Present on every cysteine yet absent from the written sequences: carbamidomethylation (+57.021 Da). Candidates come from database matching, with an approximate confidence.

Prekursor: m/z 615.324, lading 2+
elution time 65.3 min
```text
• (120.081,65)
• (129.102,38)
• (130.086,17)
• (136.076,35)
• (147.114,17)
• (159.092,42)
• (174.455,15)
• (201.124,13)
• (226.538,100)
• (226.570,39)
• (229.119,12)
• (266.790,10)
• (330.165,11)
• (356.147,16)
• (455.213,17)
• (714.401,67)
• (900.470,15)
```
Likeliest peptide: LDTWPEEVIK 90%
From protein: AB hydrolase-1 domain-containing protein (FOMPIDRAFT_1032930, S8DPU8)
Position in protein: 196-205
Observed mass: 1228.633 Da
Stretches of unproven order: L1-D2, P5-I9
Peak labels: y1-H2O = 129.102, y1-NH3 = 130.086, y1 = 147.114, W immonium = 159.092, a2 = 201.124, b2 = 229.119, b3 = 330.165, int(PEE) = 356.147, int(PEEV) = 455.213, y6 = 714.401, y7 = 900.470

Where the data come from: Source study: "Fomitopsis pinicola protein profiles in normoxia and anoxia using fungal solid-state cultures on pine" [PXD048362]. Species sampled: Fomitopsis pinicola. Protein cleavage by trypsin. Source instrument: Orbitrap Exploris 480.